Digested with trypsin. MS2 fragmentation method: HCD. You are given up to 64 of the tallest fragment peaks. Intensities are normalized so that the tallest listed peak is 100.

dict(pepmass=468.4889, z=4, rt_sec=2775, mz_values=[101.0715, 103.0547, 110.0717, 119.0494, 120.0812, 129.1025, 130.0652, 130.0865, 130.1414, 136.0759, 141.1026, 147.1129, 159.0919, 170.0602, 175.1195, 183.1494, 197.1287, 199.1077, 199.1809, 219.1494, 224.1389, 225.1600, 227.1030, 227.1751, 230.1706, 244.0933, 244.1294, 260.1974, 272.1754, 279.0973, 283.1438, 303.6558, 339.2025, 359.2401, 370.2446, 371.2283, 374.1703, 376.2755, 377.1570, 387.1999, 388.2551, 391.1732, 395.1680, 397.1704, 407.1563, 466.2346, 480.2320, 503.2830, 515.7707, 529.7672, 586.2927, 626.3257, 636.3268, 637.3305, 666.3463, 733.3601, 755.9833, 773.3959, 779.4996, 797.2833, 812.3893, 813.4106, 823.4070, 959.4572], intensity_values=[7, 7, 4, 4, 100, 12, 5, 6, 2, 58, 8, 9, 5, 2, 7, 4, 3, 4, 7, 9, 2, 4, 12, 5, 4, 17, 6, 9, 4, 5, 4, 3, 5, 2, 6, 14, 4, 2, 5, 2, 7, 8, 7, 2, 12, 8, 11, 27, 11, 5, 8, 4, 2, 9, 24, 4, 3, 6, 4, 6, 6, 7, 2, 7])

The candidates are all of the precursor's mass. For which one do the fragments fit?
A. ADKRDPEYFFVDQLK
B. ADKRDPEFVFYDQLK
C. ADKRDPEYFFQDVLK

The answer is ADKRDPEFVFYDQLK, option B. Match counts for b and y ions: 6 for A, 11 for B and 4 for C.

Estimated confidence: secure
Assignments: immonium F at 120.0812; immonium Y at 136.0759; y4 at 503.2830; y5 at 666.3463; internal-DQ at 244.0933; y3-NH3 at 371.2283; y1-H2O at 129.1025; internal-PE at 227.1030; internal-YDQ at 407.1563; b8^2 at 480.2320; y1 at 147.1129; y2 at 260.1974; b5 at 586.2927; y3 at 388.2551; b8 at 959.4572; y6 at 813.4106; immonium Q at 101.0715; y1-NH3 at 130.0865; b7 at 812.3893; y3-H2O at 370.2446; internal-DK at 244.1294; internal-YD at 279.0973; b9^2 at 529.7672; internal-PEF at 374.1703; internal-PE-CO at 199.1077